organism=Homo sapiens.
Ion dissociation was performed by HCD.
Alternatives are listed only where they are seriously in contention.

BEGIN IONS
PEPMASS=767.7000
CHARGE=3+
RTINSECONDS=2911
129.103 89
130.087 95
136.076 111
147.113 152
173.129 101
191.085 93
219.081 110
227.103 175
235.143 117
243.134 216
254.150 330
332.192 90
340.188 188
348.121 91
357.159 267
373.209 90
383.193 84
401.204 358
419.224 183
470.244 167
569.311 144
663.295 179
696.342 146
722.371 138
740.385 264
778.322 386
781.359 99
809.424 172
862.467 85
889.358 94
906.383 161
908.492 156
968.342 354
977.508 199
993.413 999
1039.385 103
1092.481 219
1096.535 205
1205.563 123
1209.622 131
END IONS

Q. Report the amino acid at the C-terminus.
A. K = lysine.

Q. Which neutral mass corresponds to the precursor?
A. It is 2300.078 Da, since (m/z − 1.00728) × 3 gives that value.

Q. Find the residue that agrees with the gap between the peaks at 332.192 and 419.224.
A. They sit 87.032 apart, and that matches serine (S) (residue mass 87.032).

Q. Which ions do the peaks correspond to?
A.
* 129.103 = y1-H2O
* 130.087 = y1-NH3
* 147.113 = y1
* 227.103 = internal-EP
* 243.134 = internal-IE
* 254.150 = b3-H2O
* 332.192 = y3
* 340.188 = internal-IEP
* 357.159 = internal-PMQ
* 373.209 = a4
* 383.193 = b4-H2O
* 401.204 = b4
* 419.224 = y4
* 470.244 = internal-LPMQ
* 569.311 = internal-PMQLV
* 663.295 = y6
* 696.342 = internal-PELPMQ
* 722.371 = b7-H2O
* 740.385 = b7
* 778.322 = y7
* 781.359 = y14²⁺
* 889.358 = y8-NH3
* 906.383 = y8
* 993.413 = y9
* 1092.481 = y10
* 1096.535 = b10
* 1205.563 = y11
* 1209.622 = b11

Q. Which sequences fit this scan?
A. ASIEPELPMQLVSQDDESGQK
Confidence: 99%

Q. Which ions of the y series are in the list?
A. y1, y3, y4, y6, y7, y8, y9, y10, y11 and y14.